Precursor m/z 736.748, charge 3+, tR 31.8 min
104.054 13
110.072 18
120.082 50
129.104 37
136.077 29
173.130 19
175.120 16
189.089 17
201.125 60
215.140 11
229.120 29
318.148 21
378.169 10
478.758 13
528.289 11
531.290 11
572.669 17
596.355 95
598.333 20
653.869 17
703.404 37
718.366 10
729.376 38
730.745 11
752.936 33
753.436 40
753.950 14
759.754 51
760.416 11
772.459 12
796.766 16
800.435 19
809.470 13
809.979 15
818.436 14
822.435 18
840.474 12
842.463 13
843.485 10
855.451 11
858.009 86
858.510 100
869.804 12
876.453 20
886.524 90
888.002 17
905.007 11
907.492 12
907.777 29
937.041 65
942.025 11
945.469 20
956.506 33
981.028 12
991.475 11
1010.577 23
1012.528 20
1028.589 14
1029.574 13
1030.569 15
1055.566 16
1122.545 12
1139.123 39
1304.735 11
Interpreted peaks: 175.120 y1 +R, 596.355 y10²⁺, 653.869 y11²⁺ +D, 703.404 y12²⁺ +V, 752.936 y13²⁺ +V, 858.009 y15²⁺ +PI, 886.524 y16²⁺ +G, 937.041 y17²⁺ +T, 1010.577 y18²⁺ +F, 189.089 b2 +ST, 318.148 b3-H2O, 730.745 parent-H2O³⁺, 110.072 immonium H, 120.082 immonium F, 753.436 y13²⁺ iso1, 858.510 y15²⁺ iso1
Sequence: STFTGPIVVDPITRIEGHLR - 99%
Mods: none
Chemical formula: C99H162N28O29
Matched intensity: 45%
Bond coverage: 9 of 19
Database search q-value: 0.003
Source protein: Periplasmic [NiFe] hydrogenase large subunit (C3Y92_13770, A0A4V0YR16)
Order not fixed by the main ion series: S1-T2, P6-I7, P11-L19

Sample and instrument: Sample conditions: material: cells; genotype: wild type; treatment: electron donor: ethanol; dose: 20 mM; medium: sulfate basal medium with cobalt and vitamin B12; time: mid-exponential phase. The proteins had been digested by trypsin. The mass spectrometer used was Orbitrap Exploris 480, with HCD as the fragmentation method.